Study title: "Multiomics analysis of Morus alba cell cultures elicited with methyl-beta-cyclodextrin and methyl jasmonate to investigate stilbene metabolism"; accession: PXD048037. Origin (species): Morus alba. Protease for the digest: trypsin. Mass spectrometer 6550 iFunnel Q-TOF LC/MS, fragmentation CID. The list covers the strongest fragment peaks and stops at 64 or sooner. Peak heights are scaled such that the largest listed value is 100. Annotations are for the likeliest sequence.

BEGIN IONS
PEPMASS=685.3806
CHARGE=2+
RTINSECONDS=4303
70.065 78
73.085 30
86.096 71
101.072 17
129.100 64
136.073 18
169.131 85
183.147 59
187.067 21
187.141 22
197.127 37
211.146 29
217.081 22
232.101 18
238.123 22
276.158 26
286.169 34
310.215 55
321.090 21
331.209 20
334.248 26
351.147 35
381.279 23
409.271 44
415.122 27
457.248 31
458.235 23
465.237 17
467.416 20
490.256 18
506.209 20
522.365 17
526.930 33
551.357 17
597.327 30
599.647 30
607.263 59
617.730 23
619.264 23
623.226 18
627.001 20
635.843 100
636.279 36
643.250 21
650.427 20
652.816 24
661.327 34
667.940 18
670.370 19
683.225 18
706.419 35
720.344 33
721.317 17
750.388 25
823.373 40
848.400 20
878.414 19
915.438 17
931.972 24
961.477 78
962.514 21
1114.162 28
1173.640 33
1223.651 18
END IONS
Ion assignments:
- y2, 276.158
- y4, 506.209
- y5, 607.263
- y6, 720.344
- y7, 848.400
- y8, 961.477
- y10, 1173.640
- y11^2, 635.843
- b2, 197.127
- b3, 310.215
- b5, 522.365
- b6, 650.427
- b11, 1223.651
- a2, 169.131
- internal PLVIQ, 551.357
- imm. P, 70.065
- imm. L/I, 86.096
- imm. Q, 101.072
Sequence: VPLVIQLTDDEK [0.99]
Modifications: none | Chemical formula: C61H104N14O21 | Error: -2.5 ppm | Bond coverage: 10 of 11 | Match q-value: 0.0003 | Protein: Tryptophan--tRNA ligase, cytoplasmic (L484_006457, W9S271) | Residues: 121-132 | Order not shown by the fragments: none